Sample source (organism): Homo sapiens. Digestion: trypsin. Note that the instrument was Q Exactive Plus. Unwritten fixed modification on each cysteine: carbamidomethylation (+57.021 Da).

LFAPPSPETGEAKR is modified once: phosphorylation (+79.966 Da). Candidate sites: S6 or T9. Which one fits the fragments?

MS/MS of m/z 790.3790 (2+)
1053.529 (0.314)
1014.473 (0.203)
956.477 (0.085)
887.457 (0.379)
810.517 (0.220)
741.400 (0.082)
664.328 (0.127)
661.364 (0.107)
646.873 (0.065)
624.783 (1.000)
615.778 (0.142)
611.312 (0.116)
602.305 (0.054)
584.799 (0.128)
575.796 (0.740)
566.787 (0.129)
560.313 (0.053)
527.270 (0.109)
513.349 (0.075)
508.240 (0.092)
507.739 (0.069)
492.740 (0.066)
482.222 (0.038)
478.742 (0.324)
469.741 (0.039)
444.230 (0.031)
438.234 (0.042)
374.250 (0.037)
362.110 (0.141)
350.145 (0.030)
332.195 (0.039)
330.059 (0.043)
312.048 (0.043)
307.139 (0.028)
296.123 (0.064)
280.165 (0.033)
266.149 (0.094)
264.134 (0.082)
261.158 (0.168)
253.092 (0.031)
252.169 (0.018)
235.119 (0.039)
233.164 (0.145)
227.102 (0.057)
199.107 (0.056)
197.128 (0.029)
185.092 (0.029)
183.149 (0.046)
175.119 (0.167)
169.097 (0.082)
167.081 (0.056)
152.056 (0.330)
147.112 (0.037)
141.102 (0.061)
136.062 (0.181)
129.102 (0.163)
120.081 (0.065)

The peptide is LFAPPS(+79.97)PETGEAKR; the site is S6. There is a fit between y8++ at 444.230, y6 at 661.364 and y8 at 887.457 and S6, and none between y8++ at 444.230, y6 at 661.364 and y8 at 887.457 and T9.

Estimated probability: 0.99
Fragment assignments: 120.081 is F immonium, 141.102 is int. AP-CO, 169.097 is int. AP, 175.119 is y1, 199.107 is int. PE-CO, 227.102 is int. PE, 233.164 is a2, 261.158 is b2, 266.149 is int. APP, 332.195 is b3, 362.110 is int. PPS(+79.97), 374.250 is y3, 444.230 is y8++, 478.742 is y9-H3PO4++, 527.270 is y10-H3PO4++, 560.313 is y5, 575.796 is y11-H3PO4++, 611.312 is y12-H3PO4++, 615.778 is y11-H2O++, 624.783 is y11++, 661.364 is y6, 887.457 is y8, 956.477 is y9-H3PO4, 1053.529 is y10-H3PO4